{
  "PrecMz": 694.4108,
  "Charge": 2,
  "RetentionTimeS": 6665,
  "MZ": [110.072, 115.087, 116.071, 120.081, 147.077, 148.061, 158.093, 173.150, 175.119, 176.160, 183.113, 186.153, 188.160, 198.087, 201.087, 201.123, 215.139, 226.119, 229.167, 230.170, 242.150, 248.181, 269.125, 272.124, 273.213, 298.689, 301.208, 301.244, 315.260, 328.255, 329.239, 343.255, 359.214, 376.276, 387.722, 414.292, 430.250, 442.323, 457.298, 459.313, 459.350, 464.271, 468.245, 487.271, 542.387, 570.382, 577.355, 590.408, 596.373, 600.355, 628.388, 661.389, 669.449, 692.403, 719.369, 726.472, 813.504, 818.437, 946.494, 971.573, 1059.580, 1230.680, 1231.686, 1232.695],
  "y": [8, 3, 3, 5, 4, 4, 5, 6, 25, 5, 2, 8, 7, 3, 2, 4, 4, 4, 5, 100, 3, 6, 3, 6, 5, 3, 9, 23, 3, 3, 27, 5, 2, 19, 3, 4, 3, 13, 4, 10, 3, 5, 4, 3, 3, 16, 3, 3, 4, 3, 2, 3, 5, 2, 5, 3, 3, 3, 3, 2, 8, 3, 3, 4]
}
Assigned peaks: 175.119 = y1 +R | 719.369 = y7 | 818.437 = y8 +V | 946.494 = y9 +Q | 1059.580 = y10 +L | 329.239 = b1 +[+229.1629]-V | 442.323 = b2 +L | 570.382 = b3 +Q | 669.449 = b4 +V | 726.472 = b5 +G | 813.504 = b6 +S | 971.573 = b8 +AS | 158.093 = y1-NH3 | 301.244 = a1 | 542.387 = a3 | 230.170 = cleaved tag
Peptide call: [+229.1629]-VLQVGSASLER - 0.99
Modified residues: a TMT 6/10/11-plex tag on the N-terminus | Mass error: +2.6 ppm | Intensity explained: 54% | Backbone bonds with an ion: 8 of 10 | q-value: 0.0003 | Measured neutral mass: 1386.807 Da

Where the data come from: The sample derives from Emiliania huxleyi. The enzyme used for digestion was trypsin. Peptides were fragmented with HCD and the spectra were recorded on Q Exactive HF.